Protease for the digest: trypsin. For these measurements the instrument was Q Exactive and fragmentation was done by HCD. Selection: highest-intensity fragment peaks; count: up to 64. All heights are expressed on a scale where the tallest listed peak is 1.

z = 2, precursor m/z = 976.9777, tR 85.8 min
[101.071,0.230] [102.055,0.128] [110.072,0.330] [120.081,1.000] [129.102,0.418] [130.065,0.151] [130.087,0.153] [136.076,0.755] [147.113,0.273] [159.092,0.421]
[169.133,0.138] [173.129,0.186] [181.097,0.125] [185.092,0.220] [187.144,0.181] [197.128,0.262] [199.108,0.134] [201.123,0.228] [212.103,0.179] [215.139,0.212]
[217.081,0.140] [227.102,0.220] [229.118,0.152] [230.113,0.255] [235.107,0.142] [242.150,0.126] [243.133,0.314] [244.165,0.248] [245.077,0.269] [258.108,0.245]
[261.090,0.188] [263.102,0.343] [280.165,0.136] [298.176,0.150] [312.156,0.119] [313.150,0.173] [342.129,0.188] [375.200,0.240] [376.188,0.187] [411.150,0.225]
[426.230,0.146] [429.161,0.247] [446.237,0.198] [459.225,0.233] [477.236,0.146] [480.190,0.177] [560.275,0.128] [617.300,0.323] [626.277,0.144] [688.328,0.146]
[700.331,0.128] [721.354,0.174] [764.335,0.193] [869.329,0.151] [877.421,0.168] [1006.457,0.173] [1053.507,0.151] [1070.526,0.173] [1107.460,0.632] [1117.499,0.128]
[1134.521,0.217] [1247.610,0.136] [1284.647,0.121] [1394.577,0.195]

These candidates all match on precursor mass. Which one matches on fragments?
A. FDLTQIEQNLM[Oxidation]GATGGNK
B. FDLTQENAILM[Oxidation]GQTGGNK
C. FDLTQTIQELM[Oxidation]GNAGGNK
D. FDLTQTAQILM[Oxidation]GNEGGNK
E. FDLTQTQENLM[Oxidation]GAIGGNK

C.

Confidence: very high
Assignments: imm Q = 101.07 | imm E = 102.06 | imm F = 120.08 | y1-H2O = 129.10 | y1-NH3 = 130.09 | y1 = 147.11 | a2 = 235.11 | b2 = 263.10 | y4 = 375.20 | b3 = 376.19 | y5 = 446.24 | b4-H2O = 459.23 | b4 = 477.24 | y6 = 560.28 | y7 = 617.30 | b6-H2O = 688.33 | y8 = 764.34 | y9 = 877.42 | y10 = 1006.46 | y11-CH4SO = 1070.53 | y11-NH3 = 1117.50 | y11 = 1134.52 | y12 = 1247.61 | y13-CH4SO = 1284.65